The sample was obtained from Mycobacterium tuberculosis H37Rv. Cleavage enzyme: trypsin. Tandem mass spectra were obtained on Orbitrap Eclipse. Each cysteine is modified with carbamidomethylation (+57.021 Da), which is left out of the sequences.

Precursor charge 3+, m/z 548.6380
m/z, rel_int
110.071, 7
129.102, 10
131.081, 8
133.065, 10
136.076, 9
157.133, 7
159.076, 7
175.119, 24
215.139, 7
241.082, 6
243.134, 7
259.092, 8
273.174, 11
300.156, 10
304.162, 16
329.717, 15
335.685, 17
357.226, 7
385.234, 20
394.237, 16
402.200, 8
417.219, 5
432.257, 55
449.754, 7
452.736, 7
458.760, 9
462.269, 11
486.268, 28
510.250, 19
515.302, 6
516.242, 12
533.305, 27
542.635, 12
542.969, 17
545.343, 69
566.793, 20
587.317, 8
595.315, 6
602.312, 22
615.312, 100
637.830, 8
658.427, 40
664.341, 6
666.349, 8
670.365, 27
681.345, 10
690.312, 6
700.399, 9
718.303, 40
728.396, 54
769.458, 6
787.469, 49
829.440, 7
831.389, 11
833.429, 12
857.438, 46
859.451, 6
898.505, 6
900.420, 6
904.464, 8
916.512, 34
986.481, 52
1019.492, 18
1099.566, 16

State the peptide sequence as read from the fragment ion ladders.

For precursor m/z 548.6380 and charge 3+: neutral mass 1642.892 Da.

Series: y; read from: C-terminus; start: water plus a proton (19.018):
y1 175.119: +156.101 = R
y2 304.162: +129.043 = E
y3 432.257: +128.095 = K
y4 545.343: +113.086 = L/I
y5 658.427: +113.084 = L/I
y6 787.469: +129.042 = E
y7 916.512: +129.043 = E
Last y ion to whole peptide (MH+): 727.39 = a gap that this step does not resolve

b ladder from the N-terminus, baseline proton = 1.007:
b 357.226: +356.219 = a gap that this step does not resolve
b 486.268: +129.042 = E
b 615.312: +129.044 = E
b 728.396: +113.084 = L/I
b 857.438: +129.042 = E
b 986.481: +129.043 = E
b 1099.566: +113.085 = L/I

Reading, N- to C-terminus: (356.219 Da)EELEELLKER (unresolved stretches are given as masses). Each L may be isoleucine.

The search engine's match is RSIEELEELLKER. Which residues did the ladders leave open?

356.219 = RSI (calculated 356.217)
Total: 1642.889 Da calculated, 1642.892 Da from the precursor.

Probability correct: 99%
Matched peaks:
175.119  y1
215.139  int(IE-CO)
241.082  int(EE-H2O)
243.134  int(IE)
259.092  int(EE)
273.174  y4 2+
304.162  y2
329.717  y5 2+
357.226  b3
385.234  y6-H2O 2+
394.237  y6 2+
432.257  y3
449.754  y7-H2O 2+
458.760  y7 2+
486.268  b4
515.302  y8 2+
542.635  parent-H2O 3+
542.969  parent-H2O 3+ 13C
545.343  y4
587.317  a5
615.312  b5
658.427  y5
700.399  a6
728.396  b6
769.458  y6-H2O
787.469  y6
829.440  a7
857.438  b7
898.505  y7-H2O
916.512  y7
986.481  b8
1099.566  b9